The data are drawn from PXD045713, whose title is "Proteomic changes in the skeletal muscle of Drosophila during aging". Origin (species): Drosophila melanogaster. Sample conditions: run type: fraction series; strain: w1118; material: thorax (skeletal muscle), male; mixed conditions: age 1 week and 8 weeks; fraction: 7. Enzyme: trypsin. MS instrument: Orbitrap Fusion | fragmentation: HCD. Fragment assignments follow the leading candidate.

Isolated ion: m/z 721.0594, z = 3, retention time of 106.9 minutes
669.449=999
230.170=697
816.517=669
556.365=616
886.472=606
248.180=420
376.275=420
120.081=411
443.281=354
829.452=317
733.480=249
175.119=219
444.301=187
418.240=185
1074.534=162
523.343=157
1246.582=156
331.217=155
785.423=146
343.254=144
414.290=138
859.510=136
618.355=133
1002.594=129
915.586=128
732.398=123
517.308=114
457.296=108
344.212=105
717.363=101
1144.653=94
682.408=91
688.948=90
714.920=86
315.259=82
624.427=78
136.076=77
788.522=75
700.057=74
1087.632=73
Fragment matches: 175.12: y1+ +R; 418.24: y4+ +TAA; 517.31: y5+ +V; 618.36: y6+ +T; 732.40: y7+ +N; 829.45: y8+ +P; 886.47: y9+ +G; 1074.53: y11+ +GM; 1246.58: y13+ +GD; 344.21: b1+ +[TMT6plex]-N; 443.28: b2+ +V; 556.37: b3+ +I; 669.45: b4+ +L; 816.52: b5+ +F; 915.59: b6+ +V; 1087.63: b8+ +GD; 1144.65: b9+ +G; 788.52: a5+; 120.08: Imm-F; 230.17: whole tag
Peptide call: [TMT6plex]-NVILFVGDGMGPNTVTAAR
Probability: 99%
Elemental formula: C92[13C]4H158N25[15N]O28S | Monoisotopic mass: 2160.1564 Da | Matched intensity: 67% | Backbone bonds with an ion: 15 of 18